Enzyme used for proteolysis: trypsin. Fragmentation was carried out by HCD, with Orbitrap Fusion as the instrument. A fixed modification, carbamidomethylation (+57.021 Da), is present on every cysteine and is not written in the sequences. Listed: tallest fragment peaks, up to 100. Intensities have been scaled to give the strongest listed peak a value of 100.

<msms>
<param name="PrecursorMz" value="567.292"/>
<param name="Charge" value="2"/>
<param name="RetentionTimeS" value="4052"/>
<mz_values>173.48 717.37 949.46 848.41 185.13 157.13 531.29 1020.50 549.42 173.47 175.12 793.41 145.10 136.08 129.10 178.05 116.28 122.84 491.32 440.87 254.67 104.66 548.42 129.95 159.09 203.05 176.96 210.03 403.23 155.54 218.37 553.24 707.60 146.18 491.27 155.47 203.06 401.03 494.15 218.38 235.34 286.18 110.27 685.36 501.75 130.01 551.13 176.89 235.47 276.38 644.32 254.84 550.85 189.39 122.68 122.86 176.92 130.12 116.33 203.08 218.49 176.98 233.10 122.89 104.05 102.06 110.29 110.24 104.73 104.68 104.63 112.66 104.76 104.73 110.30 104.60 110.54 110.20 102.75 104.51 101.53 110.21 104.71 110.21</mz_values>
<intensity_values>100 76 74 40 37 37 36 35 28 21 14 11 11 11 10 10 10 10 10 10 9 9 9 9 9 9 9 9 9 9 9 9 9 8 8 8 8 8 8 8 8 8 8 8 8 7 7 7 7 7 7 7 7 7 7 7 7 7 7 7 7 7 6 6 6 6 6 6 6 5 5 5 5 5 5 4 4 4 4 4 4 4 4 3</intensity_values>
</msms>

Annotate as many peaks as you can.
175.12 y1; 403.23 y3; 531.29 y4; 717.37 y5; 848.41 y6; 949.46 y7; 1020.50 y8; 185.13 b2; 286.18 b3; 501.75 y8-H2O++; 157.13 a2; 104.05 Imm-M; 159.09 Imm-W

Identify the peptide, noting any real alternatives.
IATMWQLDR (prob. 99%)

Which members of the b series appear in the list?
b2 and b3.

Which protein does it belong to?
Glycerol kinase (glpK, Q726H4), residues 458 to 466.

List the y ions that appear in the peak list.
y1, y3, y4, y5, y6, y7 and y8.